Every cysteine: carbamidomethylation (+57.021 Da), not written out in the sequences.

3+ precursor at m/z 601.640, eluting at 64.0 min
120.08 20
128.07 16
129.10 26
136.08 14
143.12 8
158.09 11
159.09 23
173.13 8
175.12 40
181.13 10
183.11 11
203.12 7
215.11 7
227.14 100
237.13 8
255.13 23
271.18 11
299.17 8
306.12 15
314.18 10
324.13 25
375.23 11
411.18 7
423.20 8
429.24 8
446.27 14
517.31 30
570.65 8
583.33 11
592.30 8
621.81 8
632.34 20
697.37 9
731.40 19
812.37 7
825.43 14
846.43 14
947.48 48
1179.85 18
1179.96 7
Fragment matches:
175.12 → y1
375.23 → y3
446.27 → y4
583.33 → y5
697.37 → y6
825.43 → y7
324.13 → b3
423.20 → b4
158.09 → y1-NH3
271.18 → y2-NH3
429.24 → y4-NH3
306.12 → b3-H2O
299.17 → LAN internal
159.09 → W immonium
Leading candidate: GEHVALANWQNHASLR
Chance of being right: 99%
PTMs: none
Elemental formula: C78H119N27O23
Bond coverage: 8 of 15
Protein match: Translation initiation factor eIF2B subunit delta (EIF2B4, Q9UI10)
Observed mass: 1801.898 Da

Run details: The sample under study is from Homo sapiens. Recorded for this sample: strain: OCI-AML5; material: cells. Proteolysis was carried out with trypsin. Fragmentation: HCD; instrument: Q Exactive HF.